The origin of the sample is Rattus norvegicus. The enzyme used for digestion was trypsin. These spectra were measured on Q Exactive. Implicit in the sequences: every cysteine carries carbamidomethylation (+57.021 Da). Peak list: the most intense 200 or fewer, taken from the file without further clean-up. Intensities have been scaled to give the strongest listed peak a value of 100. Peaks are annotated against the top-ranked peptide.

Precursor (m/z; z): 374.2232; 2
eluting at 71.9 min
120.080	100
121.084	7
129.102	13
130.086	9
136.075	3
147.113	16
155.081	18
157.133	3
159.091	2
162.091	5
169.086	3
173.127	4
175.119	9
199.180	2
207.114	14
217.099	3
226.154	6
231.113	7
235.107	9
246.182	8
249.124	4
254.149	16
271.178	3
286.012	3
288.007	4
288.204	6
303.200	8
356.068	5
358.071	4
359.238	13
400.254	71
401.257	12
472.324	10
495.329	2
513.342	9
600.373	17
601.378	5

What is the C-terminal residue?
Lysine, i.e. K.

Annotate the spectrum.
y1 147.113 | y2 246.182 | y3 303.200 | y4 400.254 | y5 513.342 | y6 600.373 | b2 235.107 | y1-H2O 129.102 | y1-NH3 130.086 | b2-H2O 217.099 | a2 207.114 | internal PG 155.081 | internal PGV 254.149 | imm(F) 120.080 | imm(F) iso1 121.084 | y4 iso1 401.257 | y6 iso1 601.378

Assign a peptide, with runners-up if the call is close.
FSIPGVK
Assignment confidence: 99%

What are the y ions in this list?
y1, y2, y3, y4, y5 and y6.